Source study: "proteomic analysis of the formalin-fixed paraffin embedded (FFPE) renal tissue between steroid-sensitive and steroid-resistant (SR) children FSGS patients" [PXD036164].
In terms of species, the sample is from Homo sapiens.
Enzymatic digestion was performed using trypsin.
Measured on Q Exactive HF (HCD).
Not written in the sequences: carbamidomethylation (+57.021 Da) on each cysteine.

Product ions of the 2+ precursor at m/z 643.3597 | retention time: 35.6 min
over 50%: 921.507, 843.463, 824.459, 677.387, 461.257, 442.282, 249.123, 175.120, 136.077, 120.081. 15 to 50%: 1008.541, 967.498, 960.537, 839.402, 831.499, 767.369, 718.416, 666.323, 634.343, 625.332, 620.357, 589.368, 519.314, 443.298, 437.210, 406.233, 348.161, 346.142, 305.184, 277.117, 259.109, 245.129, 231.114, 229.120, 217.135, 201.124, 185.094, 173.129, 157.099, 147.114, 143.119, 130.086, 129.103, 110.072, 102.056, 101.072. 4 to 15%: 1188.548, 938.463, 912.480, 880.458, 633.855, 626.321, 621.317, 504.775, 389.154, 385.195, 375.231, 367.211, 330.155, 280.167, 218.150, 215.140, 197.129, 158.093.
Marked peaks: 102.06 -> a1, 158.09 -> y1-17, 175.12 -> y1, 375.23 -> y3, 437.21 -> b4-18, 589.37 -> y5, 634.34 -> parent-18^2, 718.42 -> y6, 831.50 -> y7, 960.54 -> y8
Hits:
1. EPVQ[Deamidated]LETLSIR: good, 85%
2. something else: speculative, 15%
Mods: deamidation on Q4
Elemental formula: C56H96N14O20
Monoisotopic mass: 1284.6925 Da
Precursor error: +9.6 ppm
Bonds covered: 6 of 10
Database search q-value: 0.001
Protein: Small nuclear ribonucleoprotein Sm D1 (SNRPD1, P62314)
Residues: 51-61
Protein's organism: Homo sapiens
Order taken from the database: E1-V3, T7-L8, S9-I10